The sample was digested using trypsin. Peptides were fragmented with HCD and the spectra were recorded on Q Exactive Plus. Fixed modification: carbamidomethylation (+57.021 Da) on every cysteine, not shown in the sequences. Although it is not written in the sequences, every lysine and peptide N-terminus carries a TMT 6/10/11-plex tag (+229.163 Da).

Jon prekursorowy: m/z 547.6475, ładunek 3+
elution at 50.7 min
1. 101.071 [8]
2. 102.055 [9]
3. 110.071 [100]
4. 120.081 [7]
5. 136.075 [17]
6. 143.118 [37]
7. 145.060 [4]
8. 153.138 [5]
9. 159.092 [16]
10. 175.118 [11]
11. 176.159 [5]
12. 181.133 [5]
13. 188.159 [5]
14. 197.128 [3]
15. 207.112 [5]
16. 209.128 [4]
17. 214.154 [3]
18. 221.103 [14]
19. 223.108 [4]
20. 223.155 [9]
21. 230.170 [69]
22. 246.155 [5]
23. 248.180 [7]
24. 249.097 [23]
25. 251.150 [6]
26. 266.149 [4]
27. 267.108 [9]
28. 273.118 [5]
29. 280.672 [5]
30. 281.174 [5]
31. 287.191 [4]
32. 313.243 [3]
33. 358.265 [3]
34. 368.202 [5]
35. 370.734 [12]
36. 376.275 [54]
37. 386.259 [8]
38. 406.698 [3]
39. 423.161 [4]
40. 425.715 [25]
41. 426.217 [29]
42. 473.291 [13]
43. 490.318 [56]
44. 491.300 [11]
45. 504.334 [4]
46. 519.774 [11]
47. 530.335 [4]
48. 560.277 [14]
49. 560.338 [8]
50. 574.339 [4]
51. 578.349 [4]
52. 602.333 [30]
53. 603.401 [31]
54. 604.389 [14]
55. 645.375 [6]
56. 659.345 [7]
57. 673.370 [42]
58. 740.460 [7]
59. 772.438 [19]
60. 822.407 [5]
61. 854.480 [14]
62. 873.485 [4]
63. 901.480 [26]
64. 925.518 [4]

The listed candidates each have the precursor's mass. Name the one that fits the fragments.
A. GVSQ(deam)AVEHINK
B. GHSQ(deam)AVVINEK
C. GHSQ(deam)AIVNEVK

(A)
Matches (b and y ions) = 13 for A, 2 for B and 3 for C.

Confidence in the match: 99%
Annotated peaks:
376.28: y1
490.32: y2
603.40: y3
740.46: y4
370.73: y4 2+
287.19: b1
386.26: b2
473.29: b3
602.33: b4
673.37: b5
772.44: b6
901.48: b7
519.77: b8 2+
358.27: a2
574.34: a4
645.38: a5
873.49: a7
223.16: int. HI-CO
249.10: int. EH-H2O
251.15: int. HI
267.11: int. EH
102.06: immonium E
110.07: immonium H
230.17: cleaved tag